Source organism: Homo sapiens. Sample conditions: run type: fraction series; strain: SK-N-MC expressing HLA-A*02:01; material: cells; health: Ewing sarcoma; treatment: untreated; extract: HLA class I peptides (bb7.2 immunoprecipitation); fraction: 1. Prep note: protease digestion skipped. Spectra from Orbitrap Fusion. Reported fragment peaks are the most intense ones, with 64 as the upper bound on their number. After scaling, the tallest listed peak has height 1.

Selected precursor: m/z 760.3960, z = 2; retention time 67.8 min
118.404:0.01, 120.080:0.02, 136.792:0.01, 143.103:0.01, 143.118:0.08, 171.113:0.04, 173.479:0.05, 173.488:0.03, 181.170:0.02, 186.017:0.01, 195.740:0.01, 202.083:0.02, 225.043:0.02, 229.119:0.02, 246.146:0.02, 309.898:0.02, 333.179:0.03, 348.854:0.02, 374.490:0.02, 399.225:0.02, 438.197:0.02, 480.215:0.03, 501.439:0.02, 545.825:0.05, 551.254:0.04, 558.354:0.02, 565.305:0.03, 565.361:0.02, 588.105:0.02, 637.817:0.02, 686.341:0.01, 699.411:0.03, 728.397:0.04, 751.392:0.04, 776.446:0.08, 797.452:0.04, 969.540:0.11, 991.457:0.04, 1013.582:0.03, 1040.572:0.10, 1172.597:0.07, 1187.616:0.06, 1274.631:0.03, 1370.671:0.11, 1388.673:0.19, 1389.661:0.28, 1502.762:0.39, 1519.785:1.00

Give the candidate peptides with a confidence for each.
AVIDIERTAAM[Oxidation]SNL 0.99

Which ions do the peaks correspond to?
- a2, 143.12
- b2, 171.11
- y2-NH3, 229.12
- y2, 246.15
- y3, 333.18
- b4, 399.23
- y4, 480.22
- y5, 551.25
- b12^2, 637.82
- b13-NH3^2, 686.34
- prec-CH4SO^2, 728.40
- prec-H2O^2, 751.39
- b7, 797.45
- b9, 969.54
- y9-NH3, 991.46
- b10, 1040.57
- y11-CH4SO, 1172.60
- b11, 1187.62
- b12, 1274.63
- b13-H2O, 1370.67
- b13, 1388.67
- prec, 1519.79

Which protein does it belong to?
Fibroblast growth factor receptor substrate 2 (FRS2, Q8WU20), residues 472 to 485.

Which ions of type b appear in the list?
b2, b4, b7, b9, b10, b11, b12 and b13.

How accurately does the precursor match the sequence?
Theory gives m/z 760.3929; the error is then +4.1 ppm.